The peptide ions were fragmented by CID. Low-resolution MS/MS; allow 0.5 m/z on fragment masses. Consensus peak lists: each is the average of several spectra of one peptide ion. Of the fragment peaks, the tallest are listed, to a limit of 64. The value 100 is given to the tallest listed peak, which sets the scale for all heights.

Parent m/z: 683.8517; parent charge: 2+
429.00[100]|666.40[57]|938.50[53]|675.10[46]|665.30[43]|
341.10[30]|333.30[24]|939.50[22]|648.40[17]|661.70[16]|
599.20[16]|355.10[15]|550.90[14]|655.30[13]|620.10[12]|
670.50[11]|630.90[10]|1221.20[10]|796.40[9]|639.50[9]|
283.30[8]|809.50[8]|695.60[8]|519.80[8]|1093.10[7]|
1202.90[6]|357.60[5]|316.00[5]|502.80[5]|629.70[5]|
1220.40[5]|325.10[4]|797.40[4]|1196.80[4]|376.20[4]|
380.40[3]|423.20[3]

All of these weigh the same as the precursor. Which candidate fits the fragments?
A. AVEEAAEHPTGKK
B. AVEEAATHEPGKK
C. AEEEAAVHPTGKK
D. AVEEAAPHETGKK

The answer is B. Matched b and y ions stand at 7 for A, 9 for B, 2 for C and 7 for D.

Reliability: 0.99
Annotation:
429.00,b4 or y4
599.20,y11^2
639.50,y12-H2O^2
648.40,y12^2
675.10,precursor-H2O^2
695.60,y6
796.40,y7
797.40,y7 M+1
809.50,b8
938.50,y9
939.50,y9 M+1
1196.80,y11
1220.40,b12